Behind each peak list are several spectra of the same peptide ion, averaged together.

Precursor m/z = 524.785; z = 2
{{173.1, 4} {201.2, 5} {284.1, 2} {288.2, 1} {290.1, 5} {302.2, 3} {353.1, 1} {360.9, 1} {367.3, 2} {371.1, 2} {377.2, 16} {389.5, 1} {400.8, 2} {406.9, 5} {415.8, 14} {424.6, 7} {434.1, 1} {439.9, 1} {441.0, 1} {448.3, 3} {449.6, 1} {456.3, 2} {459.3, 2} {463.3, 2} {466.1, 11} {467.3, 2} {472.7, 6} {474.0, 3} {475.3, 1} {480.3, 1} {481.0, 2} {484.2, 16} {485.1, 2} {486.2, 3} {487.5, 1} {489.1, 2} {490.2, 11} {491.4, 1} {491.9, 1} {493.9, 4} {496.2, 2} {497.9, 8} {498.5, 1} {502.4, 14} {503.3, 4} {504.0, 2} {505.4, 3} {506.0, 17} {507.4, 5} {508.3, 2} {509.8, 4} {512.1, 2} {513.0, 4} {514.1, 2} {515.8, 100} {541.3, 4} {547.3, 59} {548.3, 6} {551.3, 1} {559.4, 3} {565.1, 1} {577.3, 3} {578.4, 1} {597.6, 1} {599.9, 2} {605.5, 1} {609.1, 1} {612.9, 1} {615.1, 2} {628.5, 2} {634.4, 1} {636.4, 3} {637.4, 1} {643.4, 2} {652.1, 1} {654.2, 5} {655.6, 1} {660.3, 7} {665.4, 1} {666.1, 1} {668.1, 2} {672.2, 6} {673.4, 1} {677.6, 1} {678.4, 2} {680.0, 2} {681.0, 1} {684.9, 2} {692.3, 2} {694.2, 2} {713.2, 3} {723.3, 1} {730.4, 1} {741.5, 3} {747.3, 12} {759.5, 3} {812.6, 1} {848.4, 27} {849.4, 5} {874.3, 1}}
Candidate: SLTSLGLSDR
Probability correct: 99%
Alternatives: none
Modifications: none; Molecular formula: C43H77N13O17; Calculated monoisotopic mass: 1047.5560 Da; Protein: Protein svp26 (svp26, Q1MTR8); Protein's organism: Schizosaccharomyces pombe
Fragment annotation:
- a2, 173.1
- b2, 201.2
- b3-H2O, 284.1
- y2, 290.1
- b3, 302.2
- b4-H2O, 371.1
- y3, 377.2
- y8-H2O²⁺, 415.8
- b5-H2O, 484.2
- b5-H2O iso1, 485.1
- y4, 490.2
- y4 iso1, 491.4
- b5, 502.4
- b5 iso1, 503.3
- parent-H2O²⁺, 515.8
- b6-H2O, 541.3
- y5, 547.3
- y5 iso1, 548.3
- b6, 559.4
- y6, 660.3
- b8-H2O, 741.5
- y7, 747.3
- b8, 759.5
- y8, 848.4
- y8 iso1, 849.4

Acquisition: Sample organism: Schizosaccharomyces pombe. Fragmentation was carried out by CID. Fragment m/z values are accurate only to about 0.5.